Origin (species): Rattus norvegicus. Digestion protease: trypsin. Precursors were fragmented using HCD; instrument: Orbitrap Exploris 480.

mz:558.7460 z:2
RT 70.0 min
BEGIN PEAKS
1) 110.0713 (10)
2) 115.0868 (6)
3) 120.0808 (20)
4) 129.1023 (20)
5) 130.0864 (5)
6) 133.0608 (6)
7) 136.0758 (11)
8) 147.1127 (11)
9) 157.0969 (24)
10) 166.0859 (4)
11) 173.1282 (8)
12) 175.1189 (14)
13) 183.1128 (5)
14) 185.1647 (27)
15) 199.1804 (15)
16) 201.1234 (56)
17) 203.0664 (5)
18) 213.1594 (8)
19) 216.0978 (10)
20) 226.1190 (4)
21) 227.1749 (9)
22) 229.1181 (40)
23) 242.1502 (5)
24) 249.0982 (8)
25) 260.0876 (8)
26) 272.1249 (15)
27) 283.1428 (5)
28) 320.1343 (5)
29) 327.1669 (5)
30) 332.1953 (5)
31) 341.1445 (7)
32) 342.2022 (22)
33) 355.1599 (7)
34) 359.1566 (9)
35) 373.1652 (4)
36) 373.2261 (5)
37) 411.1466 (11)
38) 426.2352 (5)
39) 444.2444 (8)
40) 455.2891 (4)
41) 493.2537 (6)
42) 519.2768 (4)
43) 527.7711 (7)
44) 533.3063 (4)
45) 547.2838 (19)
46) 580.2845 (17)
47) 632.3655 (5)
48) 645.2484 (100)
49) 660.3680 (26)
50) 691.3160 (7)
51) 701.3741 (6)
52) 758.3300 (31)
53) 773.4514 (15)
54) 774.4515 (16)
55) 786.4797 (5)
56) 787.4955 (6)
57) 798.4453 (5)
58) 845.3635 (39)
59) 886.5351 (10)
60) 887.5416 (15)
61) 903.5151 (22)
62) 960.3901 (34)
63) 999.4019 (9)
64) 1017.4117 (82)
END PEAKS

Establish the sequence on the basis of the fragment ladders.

The neutral mass calculated from the precursor m/z 558.7460 and charge 2+ is 1115.477 Da.

y series, read from the C-terminus, beginning at water plus a proton (19.018):
y1 175.1189: +156.1011 = R
y3 411.1466: +236.0277 = a gap, perhaps C(+45.99) + S
y5 645.2484: +234.1018 = a gap, perhaps A + Y, or F + S, or H + P
y6 758.3300: +113.0816 = L/I
y7 845.3635: +87.0335 = S
y8 960.3901: +115.0266 = D
y9 1017.4117: +57.0216 = G
MH+ - last y ion: 99.07 = V

b series | from N-terminus | start H+ (1.007):
b 157.0969: +156.0896 = a gap, perhaps R, or G + V
b 272.1249: +115.0280 = D
b 359.1566: +87.0317 = S

These steps get as far as VGDSL{234.1018}{236.0277}R, leaving the gaps open. Leu and Ile weigh the same, so both are written L.

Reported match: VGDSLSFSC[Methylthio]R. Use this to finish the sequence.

Gap 234.1018 -> SF (234.100)
Gap 236.0277 -> SC[Methylthio] (236.029)
Total: 1115.474 Da calculated, 1115.477 Da from the precursor.

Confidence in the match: near certain, 99%
Peak annotations: y5 645.2484, y9 1017.4117, SL internal 201.1234, y7 845.3635, y8 960.3901, y6 758.3300, b2 157.0969, a2 129.1023, Imm-F 120.0808, b3 272.1249, y1 175.1189, y3 411.1466, y9-H2O 999.4019, b4 359.1566, SL-CO internal 173.1282, GDS internal 260.0876, b4-H2O 341.1445, DS internal 203.0664, SL-H2O internal 183.1128